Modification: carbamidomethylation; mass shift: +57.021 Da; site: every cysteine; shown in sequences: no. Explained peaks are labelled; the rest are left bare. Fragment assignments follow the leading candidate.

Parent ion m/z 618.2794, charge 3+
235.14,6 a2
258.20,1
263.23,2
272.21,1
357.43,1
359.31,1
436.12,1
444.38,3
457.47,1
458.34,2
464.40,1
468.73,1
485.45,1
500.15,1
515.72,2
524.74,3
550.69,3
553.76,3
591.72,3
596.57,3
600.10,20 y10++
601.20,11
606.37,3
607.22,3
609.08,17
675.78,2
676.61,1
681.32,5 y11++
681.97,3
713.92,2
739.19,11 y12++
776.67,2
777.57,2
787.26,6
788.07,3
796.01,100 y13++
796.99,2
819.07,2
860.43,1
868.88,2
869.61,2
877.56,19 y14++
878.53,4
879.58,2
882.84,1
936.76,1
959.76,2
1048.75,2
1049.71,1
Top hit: VYNDYSIEEHNGNYK(+8)
Conf.: 99%
Not ruled out: none close
Elemental formula: C75[13C]6H113N19[15N]2O29; Monoisotopic mass: 1851.8155 Da; Error: +0.5 ppm; Backbone bonds with an ion: 5 of 14; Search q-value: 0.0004; Protein's organism: Staphylococcus aureus

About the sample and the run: In terms of species, the sample is from Staphylococcus aureus subsp. aureus str. Newman. Digest: trypsin. Expect fragment mass errors of up to 0.5 m/z.